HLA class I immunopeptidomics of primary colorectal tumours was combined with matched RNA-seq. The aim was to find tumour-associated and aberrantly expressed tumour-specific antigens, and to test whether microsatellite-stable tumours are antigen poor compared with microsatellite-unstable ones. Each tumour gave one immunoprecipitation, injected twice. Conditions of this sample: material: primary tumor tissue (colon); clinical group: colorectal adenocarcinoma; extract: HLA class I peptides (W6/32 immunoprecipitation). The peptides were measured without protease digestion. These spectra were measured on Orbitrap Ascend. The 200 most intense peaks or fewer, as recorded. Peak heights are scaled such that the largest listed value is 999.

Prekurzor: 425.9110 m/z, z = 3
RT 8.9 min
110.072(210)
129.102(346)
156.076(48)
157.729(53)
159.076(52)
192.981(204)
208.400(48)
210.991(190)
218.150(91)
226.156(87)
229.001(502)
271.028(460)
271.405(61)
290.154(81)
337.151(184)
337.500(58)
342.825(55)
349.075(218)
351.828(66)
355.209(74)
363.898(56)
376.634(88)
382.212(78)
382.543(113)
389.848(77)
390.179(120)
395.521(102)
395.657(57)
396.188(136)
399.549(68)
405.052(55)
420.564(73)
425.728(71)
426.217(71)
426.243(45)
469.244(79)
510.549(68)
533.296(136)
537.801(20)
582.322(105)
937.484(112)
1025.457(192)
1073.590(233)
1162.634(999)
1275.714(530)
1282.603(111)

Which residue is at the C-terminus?
A, that is, alanine.

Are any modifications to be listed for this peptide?
No, there is none to report.

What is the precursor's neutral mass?
That works out to 1274.711 Da: (m/z − 1.00728) × 3.

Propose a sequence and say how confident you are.
- LPKKTESHHKA (very strong)

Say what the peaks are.
110.072 imm H | 218.150 y2 | 290.154 y5^2+ | 355.209 y3 | 469.244 y8^2+ | 533.296 y9^2+ | 937.484 y8 | 1162.634 y10 | 1275.714 precursor

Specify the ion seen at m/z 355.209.
You are looking at y3 at m/z 355.209, which corresponds to the last 3 residues (HKA), charge 1+.

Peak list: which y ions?
y2, y3, y5, y8, y9 and y10.

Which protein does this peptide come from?
Histone H2A type 1-B/E (H2AC4, P04908), residues 117 to 127; it is shared, with other genes numbering 6.

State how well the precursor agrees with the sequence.
The error is +1.3 ppm, given a calculated m/z of 425.9104.